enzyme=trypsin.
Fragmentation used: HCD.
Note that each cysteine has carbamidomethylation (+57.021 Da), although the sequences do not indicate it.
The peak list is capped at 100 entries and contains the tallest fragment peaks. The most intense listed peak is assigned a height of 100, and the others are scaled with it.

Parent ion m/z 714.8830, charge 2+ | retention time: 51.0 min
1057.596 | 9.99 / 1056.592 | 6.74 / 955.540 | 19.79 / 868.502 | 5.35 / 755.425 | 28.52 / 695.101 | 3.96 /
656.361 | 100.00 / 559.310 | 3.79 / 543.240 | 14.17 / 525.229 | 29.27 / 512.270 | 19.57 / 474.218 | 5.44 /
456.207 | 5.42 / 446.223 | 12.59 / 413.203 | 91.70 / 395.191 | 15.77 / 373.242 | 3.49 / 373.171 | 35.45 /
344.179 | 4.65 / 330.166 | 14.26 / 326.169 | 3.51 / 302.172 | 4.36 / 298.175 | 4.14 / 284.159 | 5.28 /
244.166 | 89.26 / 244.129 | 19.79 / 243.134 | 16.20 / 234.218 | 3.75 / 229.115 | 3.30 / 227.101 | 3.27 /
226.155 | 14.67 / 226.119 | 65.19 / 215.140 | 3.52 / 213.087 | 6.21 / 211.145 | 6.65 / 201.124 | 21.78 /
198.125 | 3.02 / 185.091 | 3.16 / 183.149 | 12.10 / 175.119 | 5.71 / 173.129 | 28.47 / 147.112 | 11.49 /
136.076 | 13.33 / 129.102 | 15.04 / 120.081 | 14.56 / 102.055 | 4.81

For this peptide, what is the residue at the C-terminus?
That is lysine (K).

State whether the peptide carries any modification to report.
The answer is yes: carbamylation on the N-terminus.

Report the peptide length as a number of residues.
It has 13 residues.

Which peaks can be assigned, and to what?
147.11: y1 +K; 244.17: y2 +P; 446.22: y4 +SD; 559.31: y5 +L; 656.36: y6 +P; 755.43: y7 +V; 868.50: y8 +L; 955.54: y9 +S; 1056.59: y10 +T; 244.13: b2 +[Carbamyl]-SL; 373.17: b3 +E; 474.22: b4 +T; 129.10: y1-H2O; 226.16: y2-H2O; 226.12: b2-H2O; 456.21: b4-H2O; 543.24: b5-H2O; 173.13: internal SL-CO; 183.15: internal PL-CO; 185.09: internal DP-CO; 201.12: internal SL; 211.15: internal PL; 213.09: internal DP; 215.14: internal LE-CO; 243.13: internal LE; 284.16: internal TSL-H2O; 298.18: internal PLS; 302.17: internal TSL; 326.17: internal LET-H2O; 344.18: internal LET; 413.20: internal PLSD; 102.06: immonium E

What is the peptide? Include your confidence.
[Carbamyl]-SLETSLVPLSDPK
Estimated confidence: 0.99
Lower-ranked matches: none found